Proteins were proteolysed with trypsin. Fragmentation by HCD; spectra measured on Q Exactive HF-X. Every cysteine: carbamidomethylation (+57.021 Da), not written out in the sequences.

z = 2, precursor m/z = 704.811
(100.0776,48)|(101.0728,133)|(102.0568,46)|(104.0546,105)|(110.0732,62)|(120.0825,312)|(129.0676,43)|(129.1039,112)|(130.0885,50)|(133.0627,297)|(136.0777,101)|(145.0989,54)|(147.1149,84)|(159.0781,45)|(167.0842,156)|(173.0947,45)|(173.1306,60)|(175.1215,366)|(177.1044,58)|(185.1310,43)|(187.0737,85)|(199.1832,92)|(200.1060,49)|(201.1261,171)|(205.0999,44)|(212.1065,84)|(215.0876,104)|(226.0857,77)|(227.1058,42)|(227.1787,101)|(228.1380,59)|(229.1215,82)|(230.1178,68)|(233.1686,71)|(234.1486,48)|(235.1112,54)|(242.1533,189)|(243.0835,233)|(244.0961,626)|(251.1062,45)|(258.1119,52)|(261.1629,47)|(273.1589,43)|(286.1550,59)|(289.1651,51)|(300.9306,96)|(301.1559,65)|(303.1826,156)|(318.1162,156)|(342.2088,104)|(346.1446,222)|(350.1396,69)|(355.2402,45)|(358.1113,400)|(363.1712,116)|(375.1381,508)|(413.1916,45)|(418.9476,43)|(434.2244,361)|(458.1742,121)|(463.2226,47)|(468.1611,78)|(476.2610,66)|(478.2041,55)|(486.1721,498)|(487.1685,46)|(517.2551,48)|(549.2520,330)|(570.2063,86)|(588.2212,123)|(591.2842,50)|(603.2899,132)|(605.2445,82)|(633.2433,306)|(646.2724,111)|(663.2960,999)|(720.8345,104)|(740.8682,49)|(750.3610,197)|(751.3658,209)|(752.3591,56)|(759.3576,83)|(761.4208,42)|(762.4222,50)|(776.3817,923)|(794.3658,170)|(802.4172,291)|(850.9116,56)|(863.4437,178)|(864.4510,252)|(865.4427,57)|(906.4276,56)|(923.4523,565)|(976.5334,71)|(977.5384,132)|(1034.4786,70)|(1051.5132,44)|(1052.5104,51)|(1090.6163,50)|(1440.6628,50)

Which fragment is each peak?
y1 +R (175.1215) | y2 +Q (303.1826) | y3 +M (434.2244) | y4 +D (549.2520) | y5 +N (663.2960) | y6 +L (776.3817) | y7 +F (923.4523) | y8 +Q (1051.5132) | b2 +[-17.0265]-QM (243.0835) | b3 +D (358.1113) | b4 +Q (486.1721) | b5 +F (633.2433) | y2-NH3 (286.1550) | y5-NH3 (646.2724) | y6-NH3 (759.3576) | y7-NH3 (906.4276) | y8-NH3 (1034.4786) | y8-H2O 2+ (517.2551) | b4-H2O (468.1611) | a2 (215.0876) | a4 (458.1742) | a5 (605.2445) | int(LN) (228.1380) | int(FL-CO) (233.1686) | int(DQ) (244.0961) | int(FL) (261.1629) | int(MDQ) (375.1381) | Imm-Q (101.0728) | Imm-M (104.0546) | Imm-F (120.0825) | y8 iso1 (1052.5104)

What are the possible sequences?
[-17.0265]-QMDQFLNDMQR
Estimated confidence: 99%
Likely also present: ATGALLFGGFDFDPERGESK, 3+, precursor 705.35. Ions: y1 (147.1149) | b2 (173.0947) | b3 (230.1178) | y2 (234.1486) | b4 (301.1559) | y7 (802.4172) | y13 (1440.6628)